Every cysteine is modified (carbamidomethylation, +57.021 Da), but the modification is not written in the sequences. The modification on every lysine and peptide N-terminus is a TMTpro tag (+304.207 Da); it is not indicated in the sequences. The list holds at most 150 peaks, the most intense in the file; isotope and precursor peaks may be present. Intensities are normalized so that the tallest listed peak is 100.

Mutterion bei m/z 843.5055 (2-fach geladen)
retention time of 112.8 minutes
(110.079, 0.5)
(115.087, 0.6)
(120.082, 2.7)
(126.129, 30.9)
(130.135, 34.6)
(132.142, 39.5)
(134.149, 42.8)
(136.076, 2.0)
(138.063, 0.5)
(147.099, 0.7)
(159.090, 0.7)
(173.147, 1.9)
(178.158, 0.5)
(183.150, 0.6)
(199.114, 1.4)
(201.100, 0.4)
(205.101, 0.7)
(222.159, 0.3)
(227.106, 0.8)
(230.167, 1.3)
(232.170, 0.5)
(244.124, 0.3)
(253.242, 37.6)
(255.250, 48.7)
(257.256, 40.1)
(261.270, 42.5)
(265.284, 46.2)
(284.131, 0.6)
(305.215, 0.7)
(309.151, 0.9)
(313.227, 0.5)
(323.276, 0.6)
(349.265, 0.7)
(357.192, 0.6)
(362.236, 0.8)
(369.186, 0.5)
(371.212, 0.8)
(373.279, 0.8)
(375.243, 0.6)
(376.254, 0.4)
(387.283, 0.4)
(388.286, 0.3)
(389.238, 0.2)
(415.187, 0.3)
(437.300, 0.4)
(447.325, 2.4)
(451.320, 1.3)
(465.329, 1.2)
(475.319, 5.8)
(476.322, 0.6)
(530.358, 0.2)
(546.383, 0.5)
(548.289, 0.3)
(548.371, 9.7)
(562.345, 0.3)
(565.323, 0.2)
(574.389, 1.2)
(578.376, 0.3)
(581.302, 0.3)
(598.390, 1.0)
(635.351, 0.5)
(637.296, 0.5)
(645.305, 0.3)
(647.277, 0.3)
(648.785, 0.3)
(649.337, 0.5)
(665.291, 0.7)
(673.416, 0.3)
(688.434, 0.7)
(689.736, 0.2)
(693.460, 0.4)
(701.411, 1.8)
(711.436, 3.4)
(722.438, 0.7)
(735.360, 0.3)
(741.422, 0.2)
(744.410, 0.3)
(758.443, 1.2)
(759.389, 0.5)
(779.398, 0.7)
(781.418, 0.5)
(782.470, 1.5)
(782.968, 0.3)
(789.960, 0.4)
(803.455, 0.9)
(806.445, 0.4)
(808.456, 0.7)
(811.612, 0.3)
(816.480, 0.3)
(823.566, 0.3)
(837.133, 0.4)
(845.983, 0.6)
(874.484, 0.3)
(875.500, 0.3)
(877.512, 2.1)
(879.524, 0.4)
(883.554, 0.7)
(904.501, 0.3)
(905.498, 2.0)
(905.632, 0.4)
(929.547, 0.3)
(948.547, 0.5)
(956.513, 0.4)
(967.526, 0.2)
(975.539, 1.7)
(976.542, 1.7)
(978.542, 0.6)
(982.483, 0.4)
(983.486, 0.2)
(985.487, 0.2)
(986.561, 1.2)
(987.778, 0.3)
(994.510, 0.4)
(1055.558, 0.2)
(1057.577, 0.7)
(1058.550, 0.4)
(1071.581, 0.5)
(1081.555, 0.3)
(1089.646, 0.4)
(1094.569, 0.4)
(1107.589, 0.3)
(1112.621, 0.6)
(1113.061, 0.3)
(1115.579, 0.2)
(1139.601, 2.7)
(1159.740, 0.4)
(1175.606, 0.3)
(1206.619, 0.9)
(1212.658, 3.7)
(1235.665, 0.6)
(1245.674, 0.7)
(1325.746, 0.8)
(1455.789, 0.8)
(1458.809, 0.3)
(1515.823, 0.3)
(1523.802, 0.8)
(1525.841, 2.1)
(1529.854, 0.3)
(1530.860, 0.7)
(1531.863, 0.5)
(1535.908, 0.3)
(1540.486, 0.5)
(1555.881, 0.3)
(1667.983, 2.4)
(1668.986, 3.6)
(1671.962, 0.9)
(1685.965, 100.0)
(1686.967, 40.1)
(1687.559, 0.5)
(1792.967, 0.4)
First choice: AVVNDATIFK (0.90)
Elemental formula: C65[13C]14H130N14[15N]4O21 | Theoretical neutral mass: 1685.0009 Da | Share of listed intensity explained: 28% | Backbone bonds with an ion: 9 of 9 | Observed mass: 1684.996 Da | Order not shown by the fragments: none
What each peak is: 134.15 -> tag reporter; 132.14 -> tag reporter; 130.14 -> tag reporter; 126.13 -> tag reporter; 475.32 -> b2; 120.08 -> imm. F; 447.33 -> a2; 975.54 -> b7; 976.54 -> b7+i; 451.32 -> y1; 574.39 -> b3; 598.39 -> y2; 803.46 -> b5; 883.55 -> y5; 305.22 -> cleaved tag; 688.43 -> b4; 1112.62 -> y7; 476.32 -> b2+i; 546.38 -> a3; 1071.58 -> b8-NH3; 693.46 -> y3-H2O; 376.25 -> b1; 874.48 -> b6

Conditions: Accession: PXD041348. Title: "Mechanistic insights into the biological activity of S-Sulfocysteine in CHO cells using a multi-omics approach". Organism(s): Cricetulus griseus. Sample conditions: run type: fraction series; strain: CHO-K1 GS; material: cells; extract: tryptic peptides, high pH reversed-phase fraction; fraction: fraction 3. Digested with trypsin. Source instrument: timsTOF Pro.